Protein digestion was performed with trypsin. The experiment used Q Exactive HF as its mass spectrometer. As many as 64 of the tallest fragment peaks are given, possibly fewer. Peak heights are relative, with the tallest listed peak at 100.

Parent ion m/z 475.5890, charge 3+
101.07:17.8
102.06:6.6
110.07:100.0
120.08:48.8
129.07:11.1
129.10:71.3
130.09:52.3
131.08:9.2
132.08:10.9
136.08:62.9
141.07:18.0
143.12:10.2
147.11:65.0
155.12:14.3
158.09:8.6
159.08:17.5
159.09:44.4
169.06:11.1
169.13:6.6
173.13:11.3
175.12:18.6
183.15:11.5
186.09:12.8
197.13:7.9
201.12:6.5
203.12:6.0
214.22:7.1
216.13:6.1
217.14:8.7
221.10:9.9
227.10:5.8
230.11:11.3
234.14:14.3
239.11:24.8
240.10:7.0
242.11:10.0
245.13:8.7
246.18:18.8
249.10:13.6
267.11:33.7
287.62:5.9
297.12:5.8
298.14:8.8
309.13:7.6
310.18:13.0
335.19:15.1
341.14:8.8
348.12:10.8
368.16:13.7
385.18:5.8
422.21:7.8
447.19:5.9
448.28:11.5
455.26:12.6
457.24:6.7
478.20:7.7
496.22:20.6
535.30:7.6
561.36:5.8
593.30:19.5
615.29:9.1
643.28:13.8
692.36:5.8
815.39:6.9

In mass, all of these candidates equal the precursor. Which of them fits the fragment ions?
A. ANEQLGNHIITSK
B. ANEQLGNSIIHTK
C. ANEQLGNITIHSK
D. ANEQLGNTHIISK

ANEQLGNHIITSK, option A. The b and y ion matches total 6 for A, 2 for B, 3 for C and 3 for D.

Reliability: confident, 99%
Fragment annotation: 101.07 -> Imm-Q, 102.06 -> Imm-E, 110.07 -> Imm-H, 129.10 -> y1-H2O, 130.09 -> y1-NH3, 147.11 -> y1, 158.09 -> a2, 169.06 -> b2-NH3, 186.09 -> b2, 216.13 -> y2-H2O, 234.14 -> y2, 297.12 -> b3-H2O, 309.13 -> int(GNH), 335.19 -> y3, 422.21 -> int(LGNH), 448.28 -> y4, 561.36 -> y5